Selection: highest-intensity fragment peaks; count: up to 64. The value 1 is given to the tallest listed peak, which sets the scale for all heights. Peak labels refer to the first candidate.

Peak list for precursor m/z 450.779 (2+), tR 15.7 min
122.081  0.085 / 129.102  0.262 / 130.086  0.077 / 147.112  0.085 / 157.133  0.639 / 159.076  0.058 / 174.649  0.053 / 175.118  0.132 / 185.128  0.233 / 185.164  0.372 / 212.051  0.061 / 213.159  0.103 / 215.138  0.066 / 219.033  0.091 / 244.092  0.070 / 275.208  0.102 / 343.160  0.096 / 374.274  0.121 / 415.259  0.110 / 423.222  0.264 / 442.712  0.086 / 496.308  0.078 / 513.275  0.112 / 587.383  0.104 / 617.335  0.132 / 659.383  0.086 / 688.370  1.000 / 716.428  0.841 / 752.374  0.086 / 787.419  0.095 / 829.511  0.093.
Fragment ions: 147.112 y1 +K | 275.208 y2 +K | 374.274 y3 +V | 587.383 y5 +NV | 716.428 y6 +E | 829.511 y7 +L | 415.259 y7(2+) | 185.128 b2 +AL | 129.102 y1-H2O | 130.086 y1-NH3 | 157.133 a2 | 244.092 internal EN | 343.160 internal ENV
Candidate sequences:
1. ALENVVKK 99%
Modifications: none
Chemical formula: C40H73N11O12
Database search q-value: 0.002

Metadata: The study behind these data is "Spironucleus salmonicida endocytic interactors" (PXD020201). Source organism: Spironucleus salmonicida. The proteins were cleaved with trypsin. The mass spectrometer was Orbitrap Fusion Lumos.